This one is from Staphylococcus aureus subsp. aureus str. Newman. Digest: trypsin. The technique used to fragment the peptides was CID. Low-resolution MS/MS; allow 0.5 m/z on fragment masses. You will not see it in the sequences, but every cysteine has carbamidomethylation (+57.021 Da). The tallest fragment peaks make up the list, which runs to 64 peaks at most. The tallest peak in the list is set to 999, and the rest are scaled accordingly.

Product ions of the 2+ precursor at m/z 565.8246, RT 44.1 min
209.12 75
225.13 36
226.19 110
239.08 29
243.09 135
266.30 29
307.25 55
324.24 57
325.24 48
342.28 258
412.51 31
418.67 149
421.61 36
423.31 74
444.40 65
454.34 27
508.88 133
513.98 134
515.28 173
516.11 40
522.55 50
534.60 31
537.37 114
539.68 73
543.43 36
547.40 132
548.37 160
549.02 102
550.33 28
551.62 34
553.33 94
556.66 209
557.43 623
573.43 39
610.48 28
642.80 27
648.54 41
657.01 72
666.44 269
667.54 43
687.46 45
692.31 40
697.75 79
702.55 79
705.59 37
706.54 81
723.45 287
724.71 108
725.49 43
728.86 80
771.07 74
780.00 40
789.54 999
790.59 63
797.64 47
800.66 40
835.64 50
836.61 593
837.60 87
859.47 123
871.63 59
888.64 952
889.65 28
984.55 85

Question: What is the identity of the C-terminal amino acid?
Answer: The residue is lysine (K).

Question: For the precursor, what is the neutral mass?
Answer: Taking the proton mass 1.00728 off the m/z and then multiplying by 2 gives 1129.635 Da.

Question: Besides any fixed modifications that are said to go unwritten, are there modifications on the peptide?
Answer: No modifications to list.

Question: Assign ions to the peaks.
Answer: y4 at 444.40 | y5 +E at 573.43 | y6 +E at 702.55 | y7 +S at 789.54 | y8 +V at 888.64 | y9 2+ +K at 508.88 | b2 +NK at 243.09 | b3 +V at 342.28 | b6 +SEE at 687.46 | b7 +I at 800.66 | b9 +AL at 984.55 | b2-H2O at 225.13 | b2-NH3 at 226.19 | b3-H2O at 324.24 | y7 iso1 at 790.59 | y8 iso1 at 889.65

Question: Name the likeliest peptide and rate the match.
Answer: NKVSEEIALK, 99%